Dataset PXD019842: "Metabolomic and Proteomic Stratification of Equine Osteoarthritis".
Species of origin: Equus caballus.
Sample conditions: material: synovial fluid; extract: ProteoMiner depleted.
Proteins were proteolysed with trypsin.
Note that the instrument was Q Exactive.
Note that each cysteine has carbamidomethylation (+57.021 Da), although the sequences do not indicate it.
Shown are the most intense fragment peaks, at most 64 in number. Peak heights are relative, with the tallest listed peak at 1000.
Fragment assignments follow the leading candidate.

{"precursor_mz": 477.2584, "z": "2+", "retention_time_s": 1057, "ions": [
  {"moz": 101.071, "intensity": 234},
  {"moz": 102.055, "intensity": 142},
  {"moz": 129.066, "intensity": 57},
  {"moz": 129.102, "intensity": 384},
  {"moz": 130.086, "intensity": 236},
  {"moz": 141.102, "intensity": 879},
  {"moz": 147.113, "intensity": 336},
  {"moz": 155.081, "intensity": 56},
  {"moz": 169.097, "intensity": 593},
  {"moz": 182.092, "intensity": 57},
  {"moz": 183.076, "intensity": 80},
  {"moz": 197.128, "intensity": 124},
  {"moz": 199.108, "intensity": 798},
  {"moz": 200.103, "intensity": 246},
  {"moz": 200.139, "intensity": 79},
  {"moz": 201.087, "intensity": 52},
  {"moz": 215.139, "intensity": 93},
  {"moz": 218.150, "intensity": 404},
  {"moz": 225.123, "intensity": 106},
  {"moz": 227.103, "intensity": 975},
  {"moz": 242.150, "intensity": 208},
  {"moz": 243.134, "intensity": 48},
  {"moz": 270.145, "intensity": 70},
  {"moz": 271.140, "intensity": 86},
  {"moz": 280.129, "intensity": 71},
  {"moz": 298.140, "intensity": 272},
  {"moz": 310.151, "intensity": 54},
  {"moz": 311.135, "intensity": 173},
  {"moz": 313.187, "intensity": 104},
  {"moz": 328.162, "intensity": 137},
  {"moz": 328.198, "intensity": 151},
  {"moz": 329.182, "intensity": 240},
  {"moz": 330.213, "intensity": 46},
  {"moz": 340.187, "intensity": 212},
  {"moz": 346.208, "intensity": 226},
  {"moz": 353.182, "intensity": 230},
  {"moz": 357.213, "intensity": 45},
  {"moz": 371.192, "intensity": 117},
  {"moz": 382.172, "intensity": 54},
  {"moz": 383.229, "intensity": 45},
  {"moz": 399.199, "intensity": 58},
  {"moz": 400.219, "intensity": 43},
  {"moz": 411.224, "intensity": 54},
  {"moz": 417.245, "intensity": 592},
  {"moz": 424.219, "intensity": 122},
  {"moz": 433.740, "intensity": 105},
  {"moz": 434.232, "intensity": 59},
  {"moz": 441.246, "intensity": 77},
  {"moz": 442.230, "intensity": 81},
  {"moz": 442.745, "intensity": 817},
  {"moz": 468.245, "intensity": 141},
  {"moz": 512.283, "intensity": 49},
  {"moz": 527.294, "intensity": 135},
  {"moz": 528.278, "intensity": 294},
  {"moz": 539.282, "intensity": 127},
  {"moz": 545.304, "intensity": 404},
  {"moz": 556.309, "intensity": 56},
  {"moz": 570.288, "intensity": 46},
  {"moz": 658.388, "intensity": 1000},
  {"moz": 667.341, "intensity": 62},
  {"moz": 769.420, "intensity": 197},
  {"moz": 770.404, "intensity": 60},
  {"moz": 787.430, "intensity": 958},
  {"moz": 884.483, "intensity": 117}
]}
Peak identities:
147.113 y1
199.108 b2
129.102 y1-H2O
130.086 y1-NH3
468.245 precursor-H2O++
101.071 imm Q
102.055 imm E
Top hit: TPTEHLQK
Match confidence: uncertain, 40%
Other possibilities: QLEAEVHK (outside chance, 15%)
Neutral mass: 952.502 Da